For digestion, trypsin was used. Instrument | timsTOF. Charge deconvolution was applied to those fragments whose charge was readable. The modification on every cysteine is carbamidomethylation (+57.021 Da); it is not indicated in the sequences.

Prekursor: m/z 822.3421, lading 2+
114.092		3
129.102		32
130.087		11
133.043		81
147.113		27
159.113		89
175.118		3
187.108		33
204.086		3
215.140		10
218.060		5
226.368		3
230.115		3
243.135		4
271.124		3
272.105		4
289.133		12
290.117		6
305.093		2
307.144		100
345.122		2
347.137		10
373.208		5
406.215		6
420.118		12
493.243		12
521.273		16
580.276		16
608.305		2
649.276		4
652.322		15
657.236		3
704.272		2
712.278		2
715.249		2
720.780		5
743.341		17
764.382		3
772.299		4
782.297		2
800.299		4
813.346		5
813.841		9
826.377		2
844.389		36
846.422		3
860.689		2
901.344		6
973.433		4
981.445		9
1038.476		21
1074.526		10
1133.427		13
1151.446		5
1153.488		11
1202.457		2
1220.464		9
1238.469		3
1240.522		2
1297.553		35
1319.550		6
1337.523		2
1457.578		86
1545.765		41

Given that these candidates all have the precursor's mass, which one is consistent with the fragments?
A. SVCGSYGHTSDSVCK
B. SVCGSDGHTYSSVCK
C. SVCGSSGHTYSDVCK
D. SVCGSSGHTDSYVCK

B. Matched b and y ion counts: 14 for A, 21 for B, 13 for C and 13 for D.

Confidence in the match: very strong, 99%
Peak labels: 147.113 y1; 307.144 y2; 406.215 y3; 493.243 y4; 580.276 y5; 743.341 y6; 844.389 y7; 981.445 y8; 1038.476 y9; 1153.488 y10; 1240.522 y11; 1297.553 y12; 649.276 y12(2+); 1457.578 y13; 187.108 b2; 347.137 b3; 800.299 b8; 901.344 b9; 1151.446 b11; 1238.469 b12; 1337.523 b13; 129.102 y1-18; 130.087 y1-17; 289.133 y2-18; 290.117 y2-17; 826.377 y7-18; 720.780 y13-17(2+); 782.297 b8-18; 1133.427 b11-18; 1220.464 b12-18; 1319.550 b13-18; 159.113 a2; 772.299 a8; 813.346 prec-18(2+); 813.841 prec-17(2+); 218.060 int(CG); 305.093 int(CGS); 420.118 int(CGSD); 133.043 immonium C(cam)